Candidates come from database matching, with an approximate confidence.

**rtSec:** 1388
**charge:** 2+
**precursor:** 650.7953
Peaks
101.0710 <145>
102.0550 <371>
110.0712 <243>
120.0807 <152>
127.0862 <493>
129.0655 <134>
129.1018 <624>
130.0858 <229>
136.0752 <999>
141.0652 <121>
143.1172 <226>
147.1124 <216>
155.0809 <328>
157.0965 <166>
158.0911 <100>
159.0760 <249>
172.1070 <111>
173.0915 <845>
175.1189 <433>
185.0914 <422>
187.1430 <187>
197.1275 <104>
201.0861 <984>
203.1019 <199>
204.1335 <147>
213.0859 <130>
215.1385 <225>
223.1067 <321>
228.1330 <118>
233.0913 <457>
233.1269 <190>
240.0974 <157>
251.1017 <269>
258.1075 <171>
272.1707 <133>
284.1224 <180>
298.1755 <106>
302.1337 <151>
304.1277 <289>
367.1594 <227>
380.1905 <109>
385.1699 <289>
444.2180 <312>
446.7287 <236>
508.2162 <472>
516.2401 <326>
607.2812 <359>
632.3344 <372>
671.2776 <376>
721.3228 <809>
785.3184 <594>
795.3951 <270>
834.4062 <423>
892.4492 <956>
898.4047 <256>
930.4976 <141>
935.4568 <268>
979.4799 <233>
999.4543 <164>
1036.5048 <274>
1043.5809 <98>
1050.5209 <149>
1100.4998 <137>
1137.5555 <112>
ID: AETTLNYGM(ox)ER [confident, 99%]
Modifications: oxidation on M9
Chemical formula: C53H85N15O21S
Calculated mass: 1299.5765 Da
Explained intensity: 46%
Backbone bonds with an ion: 7 of 10
Source protein: Coatomer subunit beta' (COPbeta2, B7FZS9)
Position in protein: 263-273
Neutral mass: 1299.576 Da
Order taken from the database: A1-E2, G8-E10
Peak assignments: 175.1189 -> y1, 508.2162 -> y4, 671.2776 -> y5, 785.3184 -> y6, 898.4047 -> y7, 999.4543 -> y8, 1100.4998 -> y9, 201.0861 -> b2, 302.1337 -> b3, 158.0911 -> y1-NH3, 444.2180 -> y4-CH4SO, 607.2812 -> y5-CH4SO, 721.3228 -> y6-CH4SO, 834.4062 -> y7-CH4SO, 935.4568 -> y8-CH4SO, 1036.5048 -> y9-CH4SO, 284.1224 -> b3-H2O, 385.1699 -> b4-H2O, 173.0915 -> a2, 102.0550 -> immonium E, 136.0752 -> immonium Y

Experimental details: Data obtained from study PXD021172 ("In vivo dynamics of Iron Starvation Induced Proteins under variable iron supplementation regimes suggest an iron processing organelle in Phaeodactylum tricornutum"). Organism: Phaeodactylum tricornutum. The sample: material: cells. Proteolytic enzyme: trypsin. Spectra were acquired on Q Exactive Plus.